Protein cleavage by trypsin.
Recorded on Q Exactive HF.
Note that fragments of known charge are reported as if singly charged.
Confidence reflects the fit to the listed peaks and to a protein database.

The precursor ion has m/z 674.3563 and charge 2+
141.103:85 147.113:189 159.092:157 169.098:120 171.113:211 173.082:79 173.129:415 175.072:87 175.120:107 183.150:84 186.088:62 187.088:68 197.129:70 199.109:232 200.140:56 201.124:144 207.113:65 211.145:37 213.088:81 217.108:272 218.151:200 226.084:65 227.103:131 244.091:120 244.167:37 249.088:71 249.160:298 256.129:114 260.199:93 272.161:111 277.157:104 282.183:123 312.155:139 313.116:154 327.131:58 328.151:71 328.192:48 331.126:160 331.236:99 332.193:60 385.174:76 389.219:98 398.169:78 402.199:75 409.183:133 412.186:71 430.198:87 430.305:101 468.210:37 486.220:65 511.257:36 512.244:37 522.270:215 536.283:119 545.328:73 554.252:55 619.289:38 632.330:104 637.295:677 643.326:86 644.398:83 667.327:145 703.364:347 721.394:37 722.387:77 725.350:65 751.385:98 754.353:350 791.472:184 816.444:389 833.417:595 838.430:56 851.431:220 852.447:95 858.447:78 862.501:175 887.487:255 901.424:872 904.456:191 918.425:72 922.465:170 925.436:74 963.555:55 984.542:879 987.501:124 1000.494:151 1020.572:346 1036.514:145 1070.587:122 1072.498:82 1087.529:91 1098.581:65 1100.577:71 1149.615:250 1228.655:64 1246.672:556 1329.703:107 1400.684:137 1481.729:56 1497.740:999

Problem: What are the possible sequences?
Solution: TPEGTAFVDVLAK
ID confidence: almost certain
Also possible: nothing close

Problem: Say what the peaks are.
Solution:
| m/z | ion |
|---|---|
| 1246.672 | y12+ |
| 1020.572 | y10+ |
| 1149.615 | y11+ |
| 199.109 | b2+ |
| 171.113 | a2+ |
| 218.151 | y2+ |
| 147.113 | y1+ |
| 791.472 | y7+ |
| 862.501 | y8+ |
| 201.124 | y2-NH3+ |
| 430.305 | y4+ |
| 331.236 | y3+ |
| 644.398 | y6+ |
| 385.174 | b4+ |
| 545.328 | y5+ |
| 918.425 | b9+ |
| 328.151 | b3+ |
| 486.220 | b5+ |
| 1228.655 | y12-H2O+ |
| 200.140 | y2-H2O+ |
| 963.555 | y9+ |
| 468.210 | b5-H2O+ |